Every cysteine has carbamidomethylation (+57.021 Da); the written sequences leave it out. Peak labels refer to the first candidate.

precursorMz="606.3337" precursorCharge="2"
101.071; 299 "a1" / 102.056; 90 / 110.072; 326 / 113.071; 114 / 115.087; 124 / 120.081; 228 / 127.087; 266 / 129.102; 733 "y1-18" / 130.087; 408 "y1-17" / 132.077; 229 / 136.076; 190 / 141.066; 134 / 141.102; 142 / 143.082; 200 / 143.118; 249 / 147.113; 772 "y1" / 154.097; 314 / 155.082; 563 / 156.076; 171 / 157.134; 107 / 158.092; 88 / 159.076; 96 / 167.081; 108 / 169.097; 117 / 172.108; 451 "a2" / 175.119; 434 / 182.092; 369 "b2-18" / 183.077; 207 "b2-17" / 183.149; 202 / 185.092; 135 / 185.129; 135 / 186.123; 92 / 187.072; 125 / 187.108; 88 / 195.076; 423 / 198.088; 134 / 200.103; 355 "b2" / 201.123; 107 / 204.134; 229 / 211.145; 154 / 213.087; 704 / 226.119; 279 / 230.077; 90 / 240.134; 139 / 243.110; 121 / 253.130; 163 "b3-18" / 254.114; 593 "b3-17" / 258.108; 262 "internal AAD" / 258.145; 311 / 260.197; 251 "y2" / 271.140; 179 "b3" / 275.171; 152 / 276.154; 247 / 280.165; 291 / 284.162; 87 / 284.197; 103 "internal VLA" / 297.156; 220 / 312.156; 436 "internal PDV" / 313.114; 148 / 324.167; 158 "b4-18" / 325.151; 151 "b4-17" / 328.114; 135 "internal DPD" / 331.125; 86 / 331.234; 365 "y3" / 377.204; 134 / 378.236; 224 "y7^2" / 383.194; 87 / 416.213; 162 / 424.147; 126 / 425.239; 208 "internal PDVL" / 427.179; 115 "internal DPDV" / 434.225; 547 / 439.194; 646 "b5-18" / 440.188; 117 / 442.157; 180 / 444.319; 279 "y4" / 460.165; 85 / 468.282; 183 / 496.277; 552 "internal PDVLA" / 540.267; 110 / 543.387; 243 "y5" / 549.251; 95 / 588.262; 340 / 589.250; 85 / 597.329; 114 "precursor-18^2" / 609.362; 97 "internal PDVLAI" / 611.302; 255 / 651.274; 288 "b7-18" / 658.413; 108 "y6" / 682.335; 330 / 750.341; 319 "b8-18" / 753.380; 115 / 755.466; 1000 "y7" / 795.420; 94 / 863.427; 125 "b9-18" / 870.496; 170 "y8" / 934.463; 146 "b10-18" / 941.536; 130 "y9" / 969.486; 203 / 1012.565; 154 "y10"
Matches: {"QAAADPDVLAIK": "almost certain, 99%"}
Modifications: none
Molecular formula: C53H90N14O18
Calculated mass: 1210.6558 Da
Matched intensity: 48%
Measured neutral mass: 1210.653 Da
Stretches of unproven order: Q1-A2

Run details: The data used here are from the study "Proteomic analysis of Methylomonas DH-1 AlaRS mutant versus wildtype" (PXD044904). Sample from Methylomonas sp. Recorded for this sample: strain: DH-1; material: cells; medium: nitrate mineral salts medium with 20% methane. The sample was digested using trypsin. The measurements used Q Exactive Plus as the mass spectrometer and HCD for fragmentation.